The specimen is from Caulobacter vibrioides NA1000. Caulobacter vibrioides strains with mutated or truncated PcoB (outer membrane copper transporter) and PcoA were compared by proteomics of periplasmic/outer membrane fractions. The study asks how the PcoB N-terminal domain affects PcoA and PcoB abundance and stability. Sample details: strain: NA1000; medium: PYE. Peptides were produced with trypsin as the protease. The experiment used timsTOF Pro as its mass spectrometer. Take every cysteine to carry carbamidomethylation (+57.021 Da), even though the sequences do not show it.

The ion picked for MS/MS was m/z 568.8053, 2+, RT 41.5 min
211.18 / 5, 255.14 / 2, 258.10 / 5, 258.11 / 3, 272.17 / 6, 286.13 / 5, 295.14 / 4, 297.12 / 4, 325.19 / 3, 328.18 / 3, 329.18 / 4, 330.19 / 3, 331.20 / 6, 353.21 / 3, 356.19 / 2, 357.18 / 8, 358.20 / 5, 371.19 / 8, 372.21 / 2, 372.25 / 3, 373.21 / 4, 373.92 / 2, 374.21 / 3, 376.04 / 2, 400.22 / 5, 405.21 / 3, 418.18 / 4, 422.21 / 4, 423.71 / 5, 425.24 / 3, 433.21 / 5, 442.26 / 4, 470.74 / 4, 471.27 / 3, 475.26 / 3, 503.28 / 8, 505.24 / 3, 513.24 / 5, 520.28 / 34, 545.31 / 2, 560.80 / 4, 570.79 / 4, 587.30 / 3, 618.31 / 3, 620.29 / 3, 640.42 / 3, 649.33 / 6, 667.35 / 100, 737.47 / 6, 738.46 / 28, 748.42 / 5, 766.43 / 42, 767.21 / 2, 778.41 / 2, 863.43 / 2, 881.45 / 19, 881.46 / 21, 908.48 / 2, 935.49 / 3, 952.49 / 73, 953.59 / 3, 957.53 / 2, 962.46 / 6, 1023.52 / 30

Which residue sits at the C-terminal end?
It is arginine (R).

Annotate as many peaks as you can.
272.17 y2 +PR; 520.28 y4 +FT; 667.35 y5 +F; 766.43 y6 +V; 881.46 y7 +D; 952.49 y8 +A; 1023.52 y9 +A; 371.19 b4; 255.14 y2-17; 356.19 y3-17; 748.42 y6-18; 863.43 y7-18; 258.11 internal-AAD; 295.14 internal-FF; 357.18 internal-AADV; 433.21 internal-ADVF

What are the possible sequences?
{"LAADVFFTPR": 0.99}

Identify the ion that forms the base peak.
That peak, m/z 667.35, is y5: the last 5 residues (FFTPR), charge 1+.

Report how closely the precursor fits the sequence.
Calculation gives m/z 568.8086, hence an error of -5.8 ppm.

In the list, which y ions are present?
y2, y4, y5, y6, y7, y8 and y9.